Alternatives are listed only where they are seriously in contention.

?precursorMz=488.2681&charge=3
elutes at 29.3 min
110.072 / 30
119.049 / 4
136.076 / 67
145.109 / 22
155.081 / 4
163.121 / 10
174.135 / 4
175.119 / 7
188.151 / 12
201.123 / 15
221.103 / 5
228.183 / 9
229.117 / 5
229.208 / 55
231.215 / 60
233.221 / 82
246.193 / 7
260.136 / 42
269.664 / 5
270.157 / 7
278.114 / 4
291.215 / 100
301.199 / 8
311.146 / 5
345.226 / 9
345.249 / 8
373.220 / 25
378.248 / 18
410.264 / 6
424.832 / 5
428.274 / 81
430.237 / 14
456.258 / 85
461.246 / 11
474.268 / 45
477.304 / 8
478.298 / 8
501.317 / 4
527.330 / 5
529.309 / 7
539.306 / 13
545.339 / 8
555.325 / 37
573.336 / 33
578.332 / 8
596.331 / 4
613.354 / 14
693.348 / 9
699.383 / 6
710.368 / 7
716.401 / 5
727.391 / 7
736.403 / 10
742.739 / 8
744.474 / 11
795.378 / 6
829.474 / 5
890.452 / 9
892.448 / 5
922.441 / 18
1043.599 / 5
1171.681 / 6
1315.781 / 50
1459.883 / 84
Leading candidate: [iTRAQ4plex]-DITVYNGQHK[iTRAQ4plex], probability 0.99
Mods: an iTRAQ 4-plex tag on the N-terminus and an iTRAQ 4-plex tag on K10
Theoretical neutral mass: 1461.7820 Da
Precursor error: +0.3 ppm
Matched intensity: 53%
Backbone bonds with an ion: 8 of 9
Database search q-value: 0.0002
Order taken from the database: G7-Q8
Assignments:
110.072 / 30 Imm-H
119.049 / 4 unknown
136.076 / 67 Imm-Y
145.109 / 22 tag ion
155.081 / 4 unknown
163.121 / 10 unknown
174.135 / 4 unknown
175.119 / 7 unknown
188.151 / 12 unknown
201.123 / 15 TV internal
221.103 / 5 unknown
228.183 / 9 unknown
229.117 / 5 unknown
229.208 / 55 unknown
231.215 / 60 unknown
233.221 / 82 unknown
246.193 / 7 unknown
260.136 / 42 b1
269.664 / 5 unknown
270.157 / 7 y3-NH3^2
278.114 / 4 YN internal
291.215 / 100 y1
301.199 / 8 unknown
311.146 / 5 unknown
345.226 / 9 a2
345.249 / 8 unknown
373.220 / 25 b2
378.248 / 18 unknown
410.264 / 6 y2-H2O
424.832 / 5 unknown
428.274 / 81 y2
430.237 / 14 unknown
456.258 / 85 b3-H2O
461.246 / 11 unknown
474.268 / 45 b3
477.304 / 8 unknown
478.298 / 8 unknown
501.317 / 4 unknown
527.330 / 5 unknown
529.309 / 7 unknown
539.306 / 13 y3-NH3
545.339 / 8 a4
555.325 / 37 b4-H2O
573.336 / 33 b4
578.332 / 8 unknown
596.331 / 4 y4-NH3
613.354 / 14 y4
693.348 / 9 unknown
699.383 / 6 unknown
710.368 / 7 y5-NH3
716.401 / 5 unknown
727.391 / 7 y5
736.403 / 10 b5
742.739 / 8 unknown
744.474 / 11 unknown
795.378 / 6 unknown
829.474 / 5 unknown
890.452 / 9 y6
892.448 / 5 unknown
922.441 / 18 unknown
1043.599 / 5 unknown
1171.681 / 6 unknown
1315.781 / 50 unknown
1459.883 / 84 unknown

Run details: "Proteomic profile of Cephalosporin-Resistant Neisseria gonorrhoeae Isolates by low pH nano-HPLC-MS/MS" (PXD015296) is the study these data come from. Species: Neisseria gonorrhoeae. The study compares the whole-cell proteomes of three extended-spectrum cephalosporin-resistant Neisseria gonorrhoeae clinical isolates with the susceptible reference strain ATCC 49226 to explore resistance mechanisms. All four strains were labelled with iTRAQ 4plex, mixed, and fractionated by high-pH reversed-phase chromatography before low-pH nano-LC-MS/MS. Cleavage enzyme: trypsin. MS instrument: Q Exactive.